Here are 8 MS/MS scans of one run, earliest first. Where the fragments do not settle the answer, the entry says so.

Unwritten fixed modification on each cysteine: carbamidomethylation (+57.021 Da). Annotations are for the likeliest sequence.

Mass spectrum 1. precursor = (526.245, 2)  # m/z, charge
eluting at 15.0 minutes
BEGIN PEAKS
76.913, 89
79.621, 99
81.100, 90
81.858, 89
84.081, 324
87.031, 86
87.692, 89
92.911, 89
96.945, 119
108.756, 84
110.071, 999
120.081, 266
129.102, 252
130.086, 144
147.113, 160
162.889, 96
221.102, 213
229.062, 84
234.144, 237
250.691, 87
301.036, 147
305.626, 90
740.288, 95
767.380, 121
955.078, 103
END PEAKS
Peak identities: 147.113 y1 +K | 234.144 y2 +S | 767.380 y7 | 129.102 y1-H2O | 130.086 y1-NH3 | 221.102 b2-CH4SO | 84.081 immonium K-NH3 | 110.071 immonium H | 120.081 immonium F
Proposed sequence: HM(ox)GSLEFSK, 90%
Matched intensity: 64% | Bond coverage: 3 of 8 | Taxon: Nitrospira moscoviensis

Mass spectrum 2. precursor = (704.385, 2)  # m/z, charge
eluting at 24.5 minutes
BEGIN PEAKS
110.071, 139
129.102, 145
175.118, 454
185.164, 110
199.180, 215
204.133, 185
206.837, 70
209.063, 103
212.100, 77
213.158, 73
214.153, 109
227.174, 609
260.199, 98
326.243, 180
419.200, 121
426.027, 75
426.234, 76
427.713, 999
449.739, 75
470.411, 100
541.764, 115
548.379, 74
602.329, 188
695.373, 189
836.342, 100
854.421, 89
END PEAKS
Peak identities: 175.118 y1 +R | 602.329 y5 | 854.421 y7 +HD | 427.713 y7^2 | 541.764 y9^2 +ID | 227.174 b2 +IL | 326.243 b3 +V | 419.200 y7-NH3^2 | 199.180 a2 | 695.373 precursor-H2O^2 | 185.164 internal-LV-CO | 213.158 internal-LV | 110.071 immonium H
Proposed sequence: ILVIDHDEAARR, 90%
Matched intensity: 73% | Bond coverage: 5 of 11 | Taxon: Nitrospira moscoviensis

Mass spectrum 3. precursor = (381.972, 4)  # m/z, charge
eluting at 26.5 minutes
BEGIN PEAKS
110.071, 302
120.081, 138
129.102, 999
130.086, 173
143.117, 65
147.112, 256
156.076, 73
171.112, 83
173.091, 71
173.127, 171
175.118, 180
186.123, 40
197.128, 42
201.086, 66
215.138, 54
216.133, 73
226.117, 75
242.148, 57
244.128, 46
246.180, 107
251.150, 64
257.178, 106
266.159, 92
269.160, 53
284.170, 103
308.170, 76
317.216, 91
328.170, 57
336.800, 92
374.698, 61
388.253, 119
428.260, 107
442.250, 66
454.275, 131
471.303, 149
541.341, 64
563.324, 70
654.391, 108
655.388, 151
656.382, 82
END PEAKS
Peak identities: 147.112 y1 +K | 284.170 y2 +H | 454.275 y4 +GL | 654.391 y6 +SL | 216.133 b2 +SK | 129.102 y1-H2O | 130.086 y1-NH3 | 266.159 y2-H2O | 269.160 b3-H2O | 308.170 internal-GLH | 110.071 immonium H
Proposed sequence: SKAEIDKVSLGLHK, 90%
Matched intensity: 48% | Bond coverage: 5 of 13 | Taxon: Nitrospira moscoviensis
Probable co-eluting peptide: LRGTLNVAAVK, 3+, precursor 381.24. Ions: 246.180 y2 | 317.216 y3 | 388.253 y4 | 428.260 b4 | 541.341 b5 | 655.388 b6

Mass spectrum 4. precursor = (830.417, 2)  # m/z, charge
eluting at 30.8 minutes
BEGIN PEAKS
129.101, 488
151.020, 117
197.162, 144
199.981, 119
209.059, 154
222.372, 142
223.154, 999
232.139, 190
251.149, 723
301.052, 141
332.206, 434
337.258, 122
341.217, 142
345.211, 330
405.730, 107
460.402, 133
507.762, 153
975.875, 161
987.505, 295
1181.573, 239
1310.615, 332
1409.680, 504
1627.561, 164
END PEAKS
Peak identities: 232.139 y2 +GR | 987.505 y9 | 1181.573 y11 +GH | 1310.615 y12 +E | 1409.680 y13 +V | 251.149 b2 +HI | 507.762 b10^2 | 332.206 b3-H2O | 223.154 a2
Proposed sequence: HIVEGHGGQVWVEGR, 90%
Matched intensity: 61% | Bond coverage: 6 of 14 | Taxon: Nitrospira moscoviensis

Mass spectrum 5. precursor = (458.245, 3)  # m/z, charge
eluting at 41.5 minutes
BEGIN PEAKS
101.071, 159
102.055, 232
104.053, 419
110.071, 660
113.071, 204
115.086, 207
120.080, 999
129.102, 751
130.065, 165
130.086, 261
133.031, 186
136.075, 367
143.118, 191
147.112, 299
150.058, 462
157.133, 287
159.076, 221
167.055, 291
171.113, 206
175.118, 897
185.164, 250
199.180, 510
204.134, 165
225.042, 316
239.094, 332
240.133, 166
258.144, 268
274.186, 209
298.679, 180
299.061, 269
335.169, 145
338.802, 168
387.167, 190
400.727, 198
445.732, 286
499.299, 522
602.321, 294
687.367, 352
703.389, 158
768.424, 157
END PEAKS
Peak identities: 175.118 y1 +R | 602.321 y6 | 159.076 b2 +AS | 768.424 y8-H2O | 104.053 immonium M
Proposed sequence: ASLPAM(ox)AIATAPSR, 60%

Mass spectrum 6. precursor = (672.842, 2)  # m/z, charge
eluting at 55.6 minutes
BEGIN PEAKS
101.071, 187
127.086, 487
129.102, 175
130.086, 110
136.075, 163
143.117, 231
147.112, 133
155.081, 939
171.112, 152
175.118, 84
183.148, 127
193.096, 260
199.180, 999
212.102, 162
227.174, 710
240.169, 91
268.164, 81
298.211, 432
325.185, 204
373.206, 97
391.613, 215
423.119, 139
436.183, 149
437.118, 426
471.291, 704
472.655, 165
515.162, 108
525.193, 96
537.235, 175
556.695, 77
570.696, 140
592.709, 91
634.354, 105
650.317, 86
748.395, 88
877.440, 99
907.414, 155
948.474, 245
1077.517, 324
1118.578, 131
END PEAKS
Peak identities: 147.112 y1 +K | 436.183 y3 +CE | 537.235 y4 +T | 650.317 y5 +L | 907.414 y7 +EQ | 1077.517 y9 +GL | 155.081 b2 +GP | 268.164 b3 +I | 325.185 b4 +G | 129.102 y1-H2O | 130.086 y1-NH3 | 127.086 a2 | 240.169 a3 | 101.071 immonium Q
Proposed sequence: GPIGLEQLTCEK, 99%
Matched intensity: 35% | Bond coverage: 8 of 11 | Taxon: Nitrospira moscoviensis
Probable co-eluting peptide: LIAVAENYPNLK, 2+, precursor 672.88. Ions: 227.174 b2 | 298.211 b3 | 471.291 y4 | 634.354 y5 | 748.395 y6 | 877.440 y7 | 948.474 y8 | 1118.578 y10

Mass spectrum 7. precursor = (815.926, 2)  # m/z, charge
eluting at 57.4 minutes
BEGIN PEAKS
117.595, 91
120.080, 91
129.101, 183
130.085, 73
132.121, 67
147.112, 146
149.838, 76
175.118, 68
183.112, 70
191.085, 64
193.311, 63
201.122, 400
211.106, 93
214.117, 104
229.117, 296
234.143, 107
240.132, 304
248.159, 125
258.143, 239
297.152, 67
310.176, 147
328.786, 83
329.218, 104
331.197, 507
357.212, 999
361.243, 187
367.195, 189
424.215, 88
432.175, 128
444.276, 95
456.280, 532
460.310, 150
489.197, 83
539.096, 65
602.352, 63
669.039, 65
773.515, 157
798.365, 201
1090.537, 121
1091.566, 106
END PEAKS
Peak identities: 147.112 y1 +K | 234.143 y2 +S | 331.197 y3 +P | 444.276 y4 +I | 602.352 y6 +GT | 1090.537 y10 | 229.117 b2 +EV | 129.101 y1-H2O | 130.085 y1-NH3 | 211.106 b2-H2O | 310.176 b3-H2O | 367.195 b4-H2O | 424.215 b5-H2O | 201.122 a2 | 214.117 internal-VGG
Proposed sequence: EVVGGVCINTGTIPSK, 90%
Matched intensity: 38% | Bond coverage: 7 of 15 | Taxon: Nitrospira moscoviensis

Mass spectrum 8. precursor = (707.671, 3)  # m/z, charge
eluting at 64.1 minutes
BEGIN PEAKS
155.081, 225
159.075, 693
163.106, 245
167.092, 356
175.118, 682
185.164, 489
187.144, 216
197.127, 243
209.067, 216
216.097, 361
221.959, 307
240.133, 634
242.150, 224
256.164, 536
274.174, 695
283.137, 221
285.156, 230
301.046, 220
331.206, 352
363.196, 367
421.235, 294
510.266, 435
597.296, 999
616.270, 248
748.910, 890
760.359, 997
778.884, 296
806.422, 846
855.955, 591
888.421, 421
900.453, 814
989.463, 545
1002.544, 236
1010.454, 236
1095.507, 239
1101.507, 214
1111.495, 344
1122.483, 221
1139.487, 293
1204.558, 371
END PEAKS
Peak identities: 175.118 y1 +R | 363.196 y3 +ST | 510.266 y4 +F | 597.296 y5 +S | 760.359 y6 +Y | 888.421 y7 +Q | 989.463 y8 +T | 1204.558 y10 +SQ | 159.075 b2 +GT | 240.133 b3-H2O
Proposed sequence: GTVSTDSGVLSQTQYSFSTR, 90%
Matched intensity: 36% | Bond coverage: 9 of 19 | Taxon: Nitrospira moscoviensis

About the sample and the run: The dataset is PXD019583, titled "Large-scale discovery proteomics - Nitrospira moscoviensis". Sample origin: Nitrospira moscoviensis. Conditions of this sample: run type: fraction series; strain: M-1; genome: NZ_CP011801.1; material: cells; medium: NOB mineral salts medium with nitrite; setting: membrane bioreactor, steady state; extract: soluble protein fraction, high pH reversed-phase fractionated; fraction: high pH fraction 4. The proteins underwent trypsin digestion. Data were collected on Q Exactive.